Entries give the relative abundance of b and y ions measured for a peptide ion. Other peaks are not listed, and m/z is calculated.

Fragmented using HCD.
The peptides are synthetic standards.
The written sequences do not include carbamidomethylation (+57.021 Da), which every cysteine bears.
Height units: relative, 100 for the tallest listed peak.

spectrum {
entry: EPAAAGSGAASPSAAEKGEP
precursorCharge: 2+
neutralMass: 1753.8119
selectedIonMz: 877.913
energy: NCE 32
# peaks
116.071/49 [y(1)] 227.103/40 [b(2)]
298.140/43 [b(3)] 369.177/45 [b(4)]
430.230/80 [y(4)] 440.214/54 [b(5)]
497.235/23 [b(6)] 559.272/30 [y(5)]
586.283/24 [y(13) 2+] 630.309/28 [y(6)]
658.310/2 [y(15) 2+] 701.346/14 [y(7)]
712.326/22 [b(9)] 729.347/6 [y(17) 2+]
755.860/12 [b(18) 2+] 783.363/17 [b(10)]
788.378/11 [y(8)] 813.392/6 [y(19) 2+]
820.382/15 [b(19) 2+] 870.395/27 [b(11)]
885.431/100 [y(9)] 972.463/52 [y(10)]
1043.500/36 [y(11)] 1114.537/17 [y(12)]
1125.517/8 [b(14)] 1171.559/42 [y(13)]
1196.554/7 [b(15)] 1258.591/28 [y(14)]
1315.612/69 [y(15)] 1325.597/5 [b(16)]
1386.650/35 [y(16)] 1457.687/12 [y(17)]
1528.724/7 [y(18)] 1639.756/2 [b(19)]
}

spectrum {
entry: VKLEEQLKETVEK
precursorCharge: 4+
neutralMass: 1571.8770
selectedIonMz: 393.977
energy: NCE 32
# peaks
147.113/100 [y(1)] 188.116/3 [y(3) 2+]
228.171/18 [b(2)] 276.155/76 [y(2)]
341.255/9 [b(3)] 367.208/16 [y(6) 2+]
375.224/44 [y(3)] 400.227/5 [b(10) 3+]
423.750/5 [y(7) 2+] 470.297/6 [b(4)]
476.264/34 [b(12) 3+] 476.271/34 [y(4)]
487.779/4 [y(8) 2+] 491.943/6 [y(12) 3+]
549.314/3 [b(9) 2+] 552.301/7 [y(9) 2+]
605.314/51 [y(5)] 616.822/10 [y(10) 2+]
673.364/15 [y(11) 2+] 733.409/31 [y(6)]
840.483/3 [b(7)] 846.493/8 [y(7)]
}

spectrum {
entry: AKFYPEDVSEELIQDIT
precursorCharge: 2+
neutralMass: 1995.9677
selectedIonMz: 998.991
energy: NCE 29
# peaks
120.066/6 [y(1)] 200.139/23 [b(2)]
233.150/17 [y(2)] 347.208/15 [b(3)]
348.177/3 [y(3)] 476.235/32 [y(4)]
510.271/76 [b(4)] 519.251/2 [b(9) 2+]
583.772/2 [b(10) 2+] 589.319/6 [y(5)]
607.324/4 [b(5)] 648.293/48 [b(11) 2+]
704.835/39 [b(12) 2+] 736.366/13 [b(6)]
761.377/21 [b(13) 2+] 825.406/14 [b(14) 2+]
851.393/21 [b(7)] 882.920/37 [b(15) 2+]
939.462/4 [b(16) 2+] 950.462/43 [b(8)]
1037.494/12 [b(9)] 1166.536/19 [b(10)]
1295.579/63 [b(11)] 1390.658/9 [y(12)]
1408.663/100 [b(12)] 1487.711/5 [y(13)]
1521.747/65 [b(13)] 1649.806/7 [b(14)]
1650.775/4 [y(14)] 1764.833/13 [b(15)]
}

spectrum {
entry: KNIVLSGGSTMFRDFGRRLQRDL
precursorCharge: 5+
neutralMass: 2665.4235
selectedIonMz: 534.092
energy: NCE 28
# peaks
132.102/36 [y(1)] 356.229/19 [b(3)]
387.560/58 [y(9) 3+] 455.298/53 [b(4)]
531.289/13 [y(4)] 568.382/23 [b(5)]
580.836/13 [y(9) 2+] 604.321/5 [y(14) 3+]
633.332/6 [y(15) 3+] 638.349/6 [y(10) 2+]
652.339/15 [y(16) 3+] 671.346/56 [y(17) 3+]
700.357/100 [y(18) 3+] 738.052/31 [y(19) 3+]
753.890/17 [b(14) 2+] 771.074/15 [y(20) 3+]
}

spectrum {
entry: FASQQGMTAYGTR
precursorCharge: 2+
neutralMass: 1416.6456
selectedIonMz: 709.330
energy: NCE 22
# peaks
175.119/6 [y(1)] 219.113/27 [b(2)]
276.167/3 [y(2)] 306.145/10 [b(3)]
333.188/32 [y(3)] 434.203/16 [b(4)]
492.732/6 [y(9) 2+] 496.251/27 [y(4)]
556.761/17 [y(10) 2+] 562.262/29 [b(5)]
567.289/24 [y(5)] 600.277/64 [y(11) 2+]
619.283/4 [b(6)] 635.796/10 [y(12) 2+]
668.336/43 [y(6)] 750.324/8 [b(7)]
799.377/16 [y(7)] 851.372/5 [b(8)]
856.398/100 [y(8)] 922.409/6 [b(9)]
984.457/63 [y(9)] 1085.472/6 [b(10)]
1112.515/8 [y(10)] 1142.494/1 [b(11)]
1199.547/18 [y(11)] 1243.541/2 [b(12)]
1270.584/2 [y(12)]
}

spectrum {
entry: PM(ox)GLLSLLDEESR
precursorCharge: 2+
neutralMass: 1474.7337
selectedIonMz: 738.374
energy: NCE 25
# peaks
175.119/7 [y(1)] 245.095/58 [b(2)]
262.151/24 [y(2)] 302.117/9 [b(3)]
415.201/49 [b(4)] 520.236/24 [y(4)]
528.285/39 [b(5)] 615.317/6 [b(6)]
635.263/31 [y(5)] 728.401/7 [b(7)]
748.347/43 [y(6)] 861.431/28 [y(7)]
948.463/100 [y(8)] 956.512/9 [b(9)]
1061.547/66 [y(9)] 1214.597/7 [b(11)]
1231.653/65 [y(11)]
}

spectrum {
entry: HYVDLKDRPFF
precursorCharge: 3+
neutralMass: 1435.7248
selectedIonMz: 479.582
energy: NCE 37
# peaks
166.086/34 [y(1)] 301.130/74 [b(2)]
313.155/5 [y(2)] 405.219/10 [y(6) 2+]
410.207/10 [y(3)] 461.761/7 [y(7) 2+]
514.270/1 [b(8) 2+] 515.225/62 [b(4)]
519.274/2 [y(8) 2+] 566.309/29 [y(4)]
628.309/5 [b(5)] 650.340/1 [y(10) 2+]
681.336/100 [y(5)] 809.430/45 [y(6)]
922.515/5 [y(7)] 1037.542/10 [y(8)]
1136.610/1 [y(9)]
}

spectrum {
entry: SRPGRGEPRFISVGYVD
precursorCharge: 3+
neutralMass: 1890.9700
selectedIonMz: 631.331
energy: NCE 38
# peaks
134.045/35 [y(1)] 233.113/35 [y(2)]
277.662/5 [b(5) 2+] 306.172/3 [b(6) 2+]
370.694/24 [b(7) 2+] 398.215/5 [b(4)]
497.270/6 [b(9) 2+] 528.280/13 [y(9) 2+]
627.347/10 [b(11) 2+] 720.397/11 [b(13) 2+]
740.380/98 [b(7)] 748.908/100 [b(14) 2+]
752.383/4 [y(7)] 824.926/15 [y(15) 2+]
830.439/57 [b(15) 2+] 1152.605/8 [y(10)]
}

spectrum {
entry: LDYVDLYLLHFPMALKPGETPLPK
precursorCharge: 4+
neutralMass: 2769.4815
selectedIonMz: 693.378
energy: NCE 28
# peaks
147.113/2 [y(1)] 229.118/91 [b(2)]
244.166/31 [y(2)] 357.250/1 [y(3)]
392.182/50 [b(3)] 419.737/24 [y(8) 2+]
454.302/4 [y(4)] 460.264/2 [y(13) 3+]
483.785/8 [y(9) 2+] 491.250/12 [b(4)]
509.286/1 [y(14) 3+] 540.327/1 [y(10) 2+]
554.973/6 [y(15) 3+] 575.845/2 [y(11) 2+]
592.667/5 [y(16) 3+] 606.277/6 [b(5)]
623.329/2 [b(10) 2+] 630.362/9 [y(17) 3+]
641.365/1 [y(12) 2+] 684.393/1 [y(6)]
684.717/19 [y(18) 3+] 689.892/20 [y(13) 2+]
696.864/1 [b(11) 2+] 719.361/3 [b(6)]
722.411/18 [y(19) 3+] 741.414/3 [y(7)]
760.754/100 [y(20) 3+] 763.426/15 [y(14) 2+]
793.776/56 [y(21) 3+] 831.955/20 [y(15) 2+]
838.467/64 [y(8)] 843.115/2 [b(22) 3+]
846.429/1 [b(14) 2+] 848.131/96 [y(22) 3+]
882.424/3 [b(7)] 886.473/49 [y(23) 3+]
888.497/13 [y(16) 2+] 945.039/10 [y(17) 2+]
966.562/3 [y(9)] 995.508/2 [b(8)]
1026.571/9 [y(18) 2+] 1079.646/1 [y(10)]
1083.113/2 [y(19) 2+] 1140.627/7 [y(20) 2+]
1190.161/1 [y(21) 2+] 1207.627/2 [b(21) 2+]
1378.776/2 [y(13)] 1392.720/1 [b(11)]
1691.850/2 [b(14)]
}

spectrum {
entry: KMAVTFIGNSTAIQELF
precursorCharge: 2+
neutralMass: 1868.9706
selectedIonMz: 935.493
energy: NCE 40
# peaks
166.086/100 [y(1)] 260.143/13 [b(2)]
279.170/55 [y(2)] 331.180/39 [b(3)]
408.213/4 [y(3)] 424.739/4 [b(8) 2+]
430.248/71 [b(4)] 481.760/12 [b(9) 2+]
525.276/17 [b(10) 2+] 531.296/32 [b(5)]
536.271/4 [y(4)] 678.364/88 [b(6)]
791.448/86 [b(7)] 848.470/32 [b(8)]
962.513/27 [b(9)] 1049.545/11 [b(10)]
1150.593/8 [b(11)] 1221.630/41 [b(12)]
1334.714/6 [b(13)]
}

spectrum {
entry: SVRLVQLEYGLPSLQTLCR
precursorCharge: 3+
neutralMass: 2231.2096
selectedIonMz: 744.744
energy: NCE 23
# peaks
175.119/2 [y(1)] 335.150/3 [y(2)]
398.756/1 [b(7) 2+] 448.234/1 [y(3)]
463.277/5 [b(8) 2+] 487.758/72 [y(8) 2+]
544.300/3 [y(9) 2+] 544.809/7 [b(9) 2+]
549.281/6 [y(4)] 555.361/3 [b(5)]
572.811/1 [y(10) 2+] 573.319/31 [b(10) 2+]
629.861/14 [b(11) 2+] 654.342/3 [y(11) 2+]
677.340/7 [y(5)] 683.420/4 [b(6)]
721.904/1 [b(13) 2+] 790.424/5 [y(6)]
796.504/4 [b(7)] 877.456/8 [y(7)]
892.999/1 [b(16) 2+] 925.547/12 [b(8)]
974.509/100 [y(8)] 1029.556/1 [b(18) 2+]
1087.593/2 [y(9)] 1088.610/5 [b(9)]
1144.614/6 [y(10)] 1145.631/35 [b(10)]
1258.715/31 [b(11)] 1307.678/2 [y(11)]
}